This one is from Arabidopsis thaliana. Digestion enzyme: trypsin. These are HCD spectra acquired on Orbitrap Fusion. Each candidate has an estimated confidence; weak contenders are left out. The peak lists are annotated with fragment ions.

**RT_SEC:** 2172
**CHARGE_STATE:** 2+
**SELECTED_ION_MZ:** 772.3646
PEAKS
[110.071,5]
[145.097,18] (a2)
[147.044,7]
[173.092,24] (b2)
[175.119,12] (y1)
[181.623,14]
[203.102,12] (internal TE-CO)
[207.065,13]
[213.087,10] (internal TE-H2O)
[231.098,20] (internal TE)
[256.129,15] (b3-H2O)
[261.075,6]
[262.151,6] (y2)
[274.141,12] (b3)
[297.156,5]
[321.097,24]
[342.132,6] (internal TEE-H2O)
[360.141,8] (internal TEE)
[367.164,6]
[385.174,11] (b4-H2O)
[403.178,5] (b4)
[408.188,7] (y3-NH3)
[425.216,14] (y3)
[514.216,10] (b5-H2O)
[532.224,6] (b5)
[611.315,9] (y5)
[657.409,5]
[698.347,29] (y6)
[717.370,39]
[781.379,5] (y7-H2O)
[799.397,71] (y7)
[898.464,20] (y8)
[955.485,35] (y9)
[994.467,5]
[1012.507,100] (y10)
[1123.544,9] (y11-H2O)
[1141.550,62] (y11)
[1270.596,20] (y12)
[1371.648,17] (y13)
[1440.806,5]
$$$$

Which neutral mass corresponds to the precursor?
With 1.00728 as the proton mass, (m/z − 1.00728) × 2 = 1542.715 Da.

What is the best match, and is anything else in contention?
TATEEGGVTSSVYSR
Assignment confidence: 99%

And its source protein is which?
Guanine nucleotide exchange factor SPIKE 1 (SPK1, Q8SAB7), residues 229 to 243 (other genes whose proteins hold it: 3).

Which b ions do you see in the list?
b2, b3, b4 and b5.